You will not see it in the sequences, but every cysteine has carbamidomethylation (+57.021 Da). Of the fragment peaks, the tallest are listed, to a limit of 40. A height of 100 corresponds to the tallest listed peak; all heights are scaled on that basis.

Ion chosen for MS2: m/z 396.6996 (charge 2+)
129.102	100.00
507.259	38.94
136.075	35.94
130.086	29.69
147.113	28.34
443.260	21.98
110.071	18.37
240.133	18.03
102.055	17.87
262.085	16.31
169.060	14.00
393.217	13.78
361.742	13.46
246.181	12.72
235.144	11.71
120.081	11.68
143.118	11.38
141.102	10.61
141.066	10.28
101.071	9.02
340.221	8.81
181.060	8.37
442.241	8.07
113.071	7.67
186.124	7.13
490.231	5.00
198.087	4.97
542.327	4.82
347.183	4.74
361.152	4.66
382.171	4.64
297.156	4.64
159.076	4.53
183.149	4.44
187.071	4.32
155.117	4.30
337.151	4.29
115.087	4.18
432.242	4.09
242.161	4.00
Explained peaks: y1-18 at 129.102; y4 at 507.259; y1-17 at 130.086; y1 at 147.113; y4-64 at 443.260; a1 at 102.055; b2-18 at 169.060; y3 at 393.217; y2 at 246.181; y4-17 at 490.231; y5-64 at 542.327; internal VNM[Oxidation] at 361.152; b4-18 at 382.171; a2 at 159.076; b2 at 187.071
Best candidate: EGVNM[Oxidation]VK
Match probability: 99%
Modified residues: oxidation on M5
Molecular formula: C32H57N9O12S
Calculated monoisotopic mass: 791.3847 Da
Bond coverage: 5 of 6
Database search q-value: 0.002
From protein: Large ribosomal subunit protein uL24 (rplX, P0CI78)
Neutral mass: 791.385 Da
Peptide ends: one end was not made by the enzyme

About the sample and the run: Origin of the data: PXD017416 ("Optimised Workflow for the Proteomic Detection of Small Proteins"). The sample originates from Bacillus subtilis subsp. subtilis str. 168. Experimental condition: strain: 168 trp+; material: cells (intracellular proteins); extract: Lys-C digest; method: Q Exactive, HCD. The method of fragmentation was HCD.